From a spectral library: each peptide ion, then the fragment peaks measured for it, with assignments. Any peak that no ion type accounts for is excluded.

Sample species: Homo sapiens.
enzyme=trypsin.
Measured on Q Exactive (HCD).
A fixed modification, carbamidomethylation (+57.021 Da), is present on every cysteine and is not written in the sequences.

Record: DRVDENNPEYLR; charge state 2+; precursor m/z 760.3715
<peaks>
702.857: 999 = y11^2+
751.864: 443 = prec-17^2+
175.121: 424 = y1
1034.504: 291 = y8
486.235: 272 = b4
677.372: 221 = y5
255.111: 192 = b2-17
1069.474: 192 = b9
843.372: 181 = b7
136.077: 177 = imm. Y
451.273: 168 = y3
1149.534: 120 = y9
1248.611: 117 = y10
1232.542: 92 = b10
</peaks>
Confidence: 99%

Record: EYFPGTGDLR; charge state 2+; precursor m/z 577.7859
<peaks>
86.097: 999 = imm. L/I
715.381: 702 = y7
120.082: 626 = imm. F
265.121: 421 = a2
288.207: 298 = y2
358.195: 272 = y7^2+
293.116: 252 = b2
136.077: 219 = imm. Y
618.328: 172 = y6
349.190: 100 = y7-18^2+
862.455: 98 = y8
275.107: 85 = b2-18
175.121: 82 = y1
102.056: 69 = a1
428.186: 57 = int(PGTGD)
460.252: 56 = y4
84.045: 48 = imm. E-18
</peaks>
Confidence: 99%